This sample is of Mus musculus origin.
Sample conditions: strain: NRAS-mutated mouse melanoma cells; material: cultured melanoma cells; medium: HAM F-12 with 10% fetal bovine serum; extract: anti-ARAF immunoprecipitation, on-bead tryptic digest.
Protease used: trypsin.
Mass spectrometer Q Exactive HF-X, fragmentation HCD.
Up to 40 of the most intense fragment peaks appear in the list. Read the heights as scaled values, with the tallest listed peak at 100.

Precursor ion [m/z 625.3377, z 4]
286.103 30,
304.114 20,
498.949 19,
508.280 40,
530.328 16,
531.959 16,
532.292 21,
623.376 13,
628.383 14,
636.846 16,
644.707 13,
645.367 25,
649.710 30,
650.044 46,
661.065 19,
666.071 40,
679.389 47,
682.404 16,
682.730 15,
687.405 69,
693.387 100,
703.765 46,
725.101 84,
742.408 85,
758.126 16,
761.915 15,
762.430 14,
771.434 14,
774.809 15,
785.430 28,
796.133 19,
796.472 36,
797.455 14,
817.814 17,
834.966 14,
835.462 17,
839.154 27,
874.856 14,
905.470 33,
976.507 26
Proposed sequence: YREFRVPLGPGLHAYPDELIR
ID confidence: fairly high
Competing matches: none close
Precursor mass error: -0.5 ppm | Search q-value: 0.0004 | Protein match: Cullin-7 (Cul7, Q8VE73) | Measured neutral mass: 2497.322 Da | Order not shown by the fragments: Y1-G11, P16-D17, E18-R21
Peak annotations:
286.103 30 "unknown",
304.114 20 "unknown",
498.949 19 "unknown",
508.280 40 "b13 3+",
530.328 16 "y4",
531.959 16 "b14 3+",
532.292 21 "b14 3+ M+1",
623.376 13 "unknown",
628.383 14 "unknown",
636.846 16 "b11 2+",
644.707 13 "unknown",
645.367 25 "unknown",
649.710 30 "unknown",
650.044 46 "unknown",
661.065 19 "unknown",
666.071 40 "unknown",
679.389 47 "unknown",
682.404 16 "unknown",
682.730 15 "unknown",
687.405 69 "unknown",
693.387 100 "b12 2+",
703.765 46 "unknown",
725.101 84 "unknown",
742.408 85 "y6",
758.126 16 "unknown",
761.915 15 "b13 2+",
762.430 14 "unknown",
771.434 14 "unknown",
774.809 15 "unknown",
785.430 28 "unknown",
796.133 19 "unknown",
796.472 36 "unknown",
797.455 14 "unknown",
817.814 17 "unknown",
834.966 14 "unknown",
835.462 17 "unknown",
839.154 27 "unknown",
874.856 14 "unknown",
905.470 33 "y7",
976.507 26 "y8"